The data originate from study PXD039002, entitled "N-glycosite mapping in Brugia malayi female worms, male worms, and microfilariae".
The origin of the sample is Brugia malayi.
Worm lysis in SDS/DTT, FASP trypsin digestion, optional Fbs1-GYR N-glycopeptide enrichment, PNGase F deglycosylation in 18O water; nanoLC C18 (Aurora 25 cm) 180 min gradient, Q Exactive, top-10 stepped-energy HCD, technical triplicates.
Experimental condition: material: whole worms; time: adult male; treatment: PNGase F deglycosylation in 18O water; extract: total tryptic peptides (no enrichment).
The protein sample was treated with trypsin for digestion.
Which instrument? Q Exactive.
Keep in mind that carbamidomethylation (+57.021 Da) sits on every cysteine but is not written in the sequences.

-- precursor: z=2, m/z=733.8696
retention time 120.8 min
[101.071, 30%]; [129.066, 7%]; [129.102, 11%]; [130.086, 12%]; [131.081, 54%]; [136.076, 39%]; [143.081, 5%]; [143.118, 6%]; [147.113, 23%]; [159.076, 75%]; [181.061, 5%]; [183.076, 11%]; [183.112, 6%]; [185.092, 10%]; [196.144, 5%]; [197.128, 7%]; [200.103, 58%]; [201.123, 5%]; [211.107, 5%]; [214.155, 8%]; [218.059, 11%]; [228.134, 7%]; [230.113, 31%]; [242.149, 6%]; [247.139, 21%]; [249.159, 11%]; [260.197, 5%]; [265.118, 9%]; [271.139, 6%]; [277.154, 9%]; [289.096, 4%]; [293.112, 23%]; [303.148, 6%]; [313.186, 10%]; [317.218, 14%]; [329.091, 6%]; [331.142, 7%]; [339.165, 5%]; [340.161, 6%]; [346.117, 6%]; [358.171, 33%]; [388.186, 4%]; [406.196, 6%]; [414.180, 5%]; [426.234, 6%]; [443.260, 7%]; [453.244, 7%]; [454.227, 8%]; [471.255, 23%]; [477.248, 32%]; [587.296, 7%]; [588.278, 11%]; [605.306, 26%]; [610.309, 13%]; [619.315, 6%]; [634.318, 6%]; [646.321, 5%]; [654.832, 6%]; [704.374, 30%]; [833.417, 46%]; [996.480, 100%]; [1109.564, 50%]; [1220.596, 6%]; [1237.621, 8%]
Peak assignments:
* 996.480 = y8
* 159.076 = b2
* 200.103 = int. AQ
* 131.081 = a2
* 1109.564 = y9
* 833.417 = y7
* 136.076 = imm. Y
* 358.171 = b4
* 477.248 = y4
* 230.113 = b3
* 704.374 = y6
* 101.071 = imm. Q
* 605.306 = y5
* 471.255 = b5
* 147.113 = y1
* 293.112 = int. YE
* 317.218 = y3
* 610.309 = y10-H2O^2
* 130.086 = y1-NH3
* 218.059 = int. CG
* 249.159 = int. LY-CO
* 588.278 = y5-NH3
* 129.102 = y1-H2O
* 313.186 = int. AQL
* 277.154 = int. LY
* 265.118 = int. YE-CO
* 214.155 = int. QL-CO
* 1237.621 = y10
* 454.227 = b5-NH3
* 443.260 = a5
* 453.244 = b5-H2O
* 228.134 = int. VQ
* 331.142 = int. CGI
* 1220.596 = y10-NH3
* 619.315 = y10^2
* 242.149 = int. QL
* 406.196 = int. LYE
* 346.117 = int. QCG
* 271.139 = int. AAQ
* 654.832 = y11^2
* 634.318 = b6
* 340.161 = b4-H2O
* 143.081 = int. AA
* 260.197 = y2
* 646.321 = y11-NH3^2
* 289.096 = int. QC
* 388.186 = int. LYE-H2O
Suggested sequence: SAAQLYEVQCGIK, very strong
Calculated monoisotopic mass: 1465.7235 Da; Mass error: +0.8 ppm; Cleavages seen: 11 of 12; Protein: L-lactate dehydrogenase (Bma-ldh-1, A0A0I9N7Y1); Position in protein: 338-350; Observed mass: 1465.725 Da